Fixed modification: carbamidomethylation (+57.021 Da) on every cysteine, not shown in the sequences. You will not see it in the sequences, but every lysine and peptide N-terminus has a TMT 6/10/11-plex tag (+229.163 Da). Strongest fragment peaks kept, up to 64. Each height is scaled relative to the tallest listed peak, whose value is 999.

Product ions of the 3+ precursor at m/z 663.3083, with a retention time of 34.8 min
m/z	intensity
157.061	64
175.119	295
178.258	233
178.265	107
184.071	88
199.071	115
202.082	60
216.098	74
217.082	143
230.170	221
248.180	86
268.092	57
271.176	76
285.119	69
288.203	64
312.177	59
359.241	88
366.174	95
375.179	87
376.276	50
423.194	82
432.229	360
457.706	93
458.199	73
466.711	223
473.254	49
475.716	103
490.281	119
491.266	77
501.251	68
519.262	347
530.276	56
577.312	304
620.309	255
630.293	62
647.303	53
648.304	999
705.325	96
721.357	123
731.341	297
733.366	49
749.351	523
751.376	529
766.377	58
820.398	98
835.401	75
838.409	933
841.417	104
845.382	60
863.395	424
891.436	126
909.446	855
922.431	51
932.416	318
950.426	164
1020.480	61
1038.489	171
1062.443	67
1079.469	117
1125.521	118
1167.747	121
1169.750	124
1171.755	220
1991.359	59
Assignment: SDSETNSEASSSSMALR
P(correct): 0.99
Other contenders: -
Formula: C74[13C]4H131N22[15N]O35S; Calculated monoisotopic mass: 1986.9003 Da; Precursor mass error: +1.4 ppm; Explained intensity: 79%; Bonds covered: 14 of 16
Ions assigned: 175.119 -> y1 +R, 288.203 -> y2 +L, 359.241 -> y3 +A, 490.281 -> y4 +M, 577.312 -> y5 +S, 751.376 -> y7 +SS, 838.409 -> y8 +S, 909.446 -> y9 +A, 1038.489 -> y10 +E, 1125.521 -> y11 +S, 432.229 -> b2 +SD, 519.262 -> b3 +S, 648.304 -> b4 +E, 749.351 -> b5 +T, 863.395 -> b6 +N, 950.426 -> b7 +S, 1079.469 -> b8 +E, 271.176 -> y2-NH3, 473.254 -> y4-NH3, 733.366 -> y7-H2O, 820.398 -> y8-H2O, 891.436 -> y9-H2O, 1020.480 -> y10-H2O, 501.251 -> b3-H2O, 630.293 -> b4-H2O, 731.341 -> b5-H2O, 845.382 -> b6-H2O, 932.416 -> b7-H2O, 1062.443 -> b8-NH3, 491.266 -> a3, 620.309 -> a4, 721.357 -> a5, 835.401 -> a6, 922.431 -> a7, 184.071 -> int NS-H2O, 199.071 -> int SE-H2O, 202.082 -> int NS, 216.098 -> int TN, 217.082 -> int SE, 230.170 -> intact tag

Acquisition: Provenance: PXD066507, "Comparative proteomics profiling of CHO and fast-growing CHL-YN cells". Biological source: Cricetulus griseus. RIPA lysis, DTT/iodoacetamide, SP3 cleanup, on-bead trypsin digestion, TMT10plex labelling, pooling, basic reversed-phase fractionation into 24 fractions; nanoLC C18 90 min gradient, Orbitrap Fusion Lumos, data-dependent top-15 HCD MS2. Sample details: tmt channels: CHO-K1-IgG cells, CHL-YN-IgG cells, lung tissue (triplicates); fraction: 23. The protein sample was treated with trypsin for digestion. Data were collected with HCD fragmentation on Orbitrap Fusion Lumos.